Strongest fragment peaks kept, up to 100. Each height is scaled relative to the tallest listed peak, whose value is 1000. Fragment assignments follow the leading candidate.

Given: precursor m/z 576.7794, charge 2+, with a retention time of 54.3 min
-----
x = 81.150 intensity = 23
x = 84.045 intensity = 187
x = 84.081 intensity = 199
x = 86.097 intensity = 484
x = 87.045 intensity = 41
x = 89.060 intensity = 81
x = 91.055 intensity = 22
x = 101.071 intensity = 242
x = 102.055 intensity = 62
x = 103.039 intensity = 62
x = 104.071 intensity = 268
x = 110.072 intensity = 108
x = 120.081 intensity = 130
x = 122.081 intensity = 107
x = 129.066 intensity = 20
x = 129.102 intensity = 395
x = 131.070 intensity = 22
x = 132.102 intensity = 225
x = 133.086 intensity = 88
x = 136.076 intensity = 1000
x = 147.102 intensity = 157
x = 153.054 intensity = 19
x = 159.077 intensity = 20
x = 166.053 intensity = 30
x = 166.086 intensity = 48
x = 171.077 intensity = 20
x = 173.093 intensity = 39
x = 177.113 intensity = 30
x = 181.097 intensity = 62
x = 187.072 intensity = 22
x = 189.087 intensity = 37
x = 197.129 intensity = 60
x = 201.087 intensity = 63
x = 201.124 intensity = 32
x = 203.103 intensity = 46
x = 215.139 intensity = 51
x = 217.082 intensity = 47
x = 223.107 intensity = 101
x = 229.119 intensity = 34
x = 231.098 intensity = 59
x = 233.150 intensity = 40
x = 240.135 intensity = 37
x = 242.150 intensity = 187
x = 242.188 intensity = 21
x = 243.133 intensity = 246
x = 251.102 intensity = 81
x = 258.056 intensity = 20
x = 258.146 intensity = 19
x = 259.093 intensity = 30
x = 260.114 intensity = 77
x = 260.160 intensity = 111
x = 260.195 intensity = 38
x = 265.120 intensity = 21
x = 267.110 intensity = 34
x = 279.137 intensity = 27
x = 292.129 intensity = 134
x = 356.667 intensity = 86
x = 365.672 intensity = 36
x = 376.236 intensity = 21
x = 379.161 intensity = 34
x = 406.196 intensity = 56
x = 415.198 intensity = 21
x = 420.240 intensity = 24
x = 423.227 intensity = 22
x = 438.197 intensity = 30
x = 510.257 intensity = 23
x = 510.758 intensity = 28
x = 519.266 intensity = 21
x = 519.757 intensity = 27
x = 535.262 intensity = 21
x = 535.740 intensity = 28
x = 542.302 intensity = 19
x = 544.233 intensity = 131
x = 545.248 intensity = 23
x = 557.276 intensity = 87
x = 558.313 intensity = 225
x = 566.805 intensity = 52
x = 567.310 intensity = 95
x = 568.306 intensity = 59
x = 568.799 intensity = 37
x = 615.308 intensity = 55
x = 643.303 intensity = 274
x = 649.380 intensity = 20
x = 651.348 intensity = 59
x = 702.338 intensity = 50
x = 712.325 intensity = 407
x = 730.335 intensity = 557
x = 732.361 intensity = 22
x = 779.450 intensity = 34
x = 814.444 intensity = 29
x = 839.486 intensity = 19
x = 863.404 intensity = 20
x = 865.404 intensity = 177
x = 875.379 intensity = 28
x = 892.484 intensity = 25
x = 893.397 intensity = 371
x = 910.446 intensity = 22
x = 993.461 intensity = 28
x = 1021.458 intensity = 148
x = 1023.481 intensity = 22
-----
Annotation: 132.102 y1+; 260.160 y2+; 423.227 y3+; 510.257 y4+; 415.198 b3+; 544.233 b4+; 643.303 b5+; 730.335 b6+; 365.672 b6++; 893.397 b7+; 1021.458 b8+; 242.150 y2-H2O+; 243.133 y2-NH3+; 406.196 y3-NH3+; 712.325 b6-H2O+; 356.667 b6-H2O++; 875.379 b7-H2O+; 438.197 b7-H2O++; 615.308 a5+; 702.338 a6+; 865.404 a7+; 993.461 a8+; 201.124 internal EV-CO; 223.107 internal SY-CO; 229.119 internal EV; 231.098 internal EE-CO; 251.102 internal SY; 259.093 internal EE; 292.129 internal YQ; 379.161 internal SYQ; 84.045 imm. E-H2O; 86.097 imm. L/I; 101.071 imm. Q; 102.055 imm. E; 136.076 imm. Y
First choice: REEEVSYQL
Confidence: almost certain, 99%
Modified residues: none
Explained intensity: 61%
Backbone bonds with an ion: 6 of 8
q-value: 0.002
Protein match: Exocyst complex component 1 (EXOC1, Q9NV70)
Protein positions: 794-802
Organism: Homo sapiens
Residues the ladder does not order: R1-E3

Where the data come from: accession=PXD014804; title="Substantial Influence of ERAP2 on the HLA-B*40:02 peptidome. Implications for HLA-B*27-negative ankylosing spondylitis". Biological source: Homo sapiens. The sample: strain: HMy2.C1R transfected with HLA-B*40:02; material: B lymphoblastoid cells; extract: HLA class I-bound peptides (W6/32 immunoaffinity, acid elution). Enzyme: none (no digestion step). Acquired on Q Exactive with HCD.